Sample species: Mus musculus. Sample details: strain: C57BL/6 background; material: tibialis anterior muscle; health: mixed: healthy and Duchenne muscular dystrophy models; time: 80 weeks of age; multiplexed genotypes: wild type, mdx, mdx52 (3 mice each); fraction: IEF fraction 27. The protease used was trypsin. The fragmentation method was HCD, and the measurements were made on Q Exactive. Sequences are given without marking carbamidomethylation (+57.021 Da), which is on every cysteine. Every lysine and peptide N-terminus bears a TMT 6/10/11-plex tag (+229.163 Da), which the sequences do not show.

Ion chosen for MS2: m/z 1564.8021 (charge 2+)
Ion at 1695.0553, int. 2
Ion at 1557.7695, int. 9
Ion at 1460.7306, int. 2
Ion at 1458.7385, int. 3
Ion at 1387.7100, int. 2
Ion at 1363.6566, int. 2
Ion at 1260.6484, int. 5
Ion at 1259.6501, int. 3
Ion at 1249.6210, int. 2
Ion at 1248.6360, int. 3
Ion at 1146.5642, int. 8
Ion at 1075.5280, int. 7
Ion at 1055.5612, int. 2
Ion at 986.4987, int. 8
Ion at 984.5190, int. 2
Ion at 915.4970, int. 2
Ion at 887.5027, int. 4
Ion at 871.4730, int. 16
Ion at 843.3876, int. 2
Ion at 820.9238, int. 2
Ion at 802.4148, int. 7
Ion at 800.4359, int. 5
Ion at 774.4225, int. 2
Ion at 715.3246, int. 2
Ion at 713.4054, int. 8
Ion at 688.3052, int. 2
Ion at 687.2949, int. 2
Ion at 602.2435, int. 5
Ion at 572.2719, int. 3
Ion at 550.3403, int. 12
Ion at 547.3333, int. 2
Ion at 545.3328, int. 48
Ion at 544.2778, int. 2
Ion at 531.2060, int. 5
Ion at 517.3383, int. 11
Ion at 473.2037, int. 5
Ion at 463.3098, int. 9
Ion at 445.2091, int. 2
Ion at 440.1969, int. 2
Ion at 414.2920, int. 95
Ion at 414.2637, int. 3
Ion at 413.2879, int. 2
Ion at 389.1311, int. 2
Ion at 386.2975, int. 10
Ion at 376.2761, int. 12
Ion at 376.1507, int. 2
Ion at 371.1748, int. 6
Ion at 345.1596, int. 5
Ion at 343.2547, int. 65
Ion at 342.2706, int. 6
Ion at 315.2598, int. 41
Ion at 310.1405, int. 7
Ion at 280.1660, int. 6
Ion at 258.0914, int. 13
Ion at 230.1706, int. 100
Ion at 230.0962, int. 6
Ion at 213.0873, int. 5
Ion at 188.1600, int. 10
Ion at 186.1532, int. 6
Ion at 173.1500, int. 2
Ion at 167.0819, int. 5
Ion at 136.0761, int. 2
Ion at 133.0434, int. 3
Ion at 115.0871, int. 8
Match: IAMPCLCAIAGALPPDYVDASYSSK
Probability: 0.99
Chemical formula: C133[13C]8H224N30[15N]2O41S3 | Error: +3.1 ppm | Explained intensity: 88% | Cleavages seen: 20 of 24 | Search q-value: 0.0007 | Protein match: Ryanodine receptor 1 (Ryr1, E9PZQ0) | Measured neutral mass: 3127.590 Da | Order taken from the database: P4-C5, A10-G11, Y17-V18
Annotated peaks: 230.1706: tag ion, 414.2920: b2, 343.2547: b1, 545.3328: b3, 315.2598: a1, 871.4730: y6, 258.0914: PC internal, 550.3403: y3, 376.2761: y1, 517.3383: a3, 386.2975: a2, 1557.7695: y12, 463.3098: y2, 713.4054: y4, 1146.5642: b8, 986.4987: y7, 1075.5280: b7, 802.4148: b5, 310.1405: PPD internal, 230.0962: PC-CO internal, 371.1748: PCL internal, 531.2060: PCLC internal, 213.0873: PD internal, 800.4359: y5, 473.2037: PPDY internal, 345.1596: LCA internal, 602.2435: PCLCA internal, 887.5027: a6, 1458.7385: b12, 1248.6360: y9, 133.0434: C(cam) immonium, 1259.6501: b9, 572.2719: PPDYV internal, 1387.7100: b11, 774.4225: a5, 389.1311: MPC internal, 1363.6566: y10, 915.4970: b6, 715.3246: PCLCAI internal, 136.0761: Y immonium, 687.2949: PPDYVD internal, 376.1507: PDY internal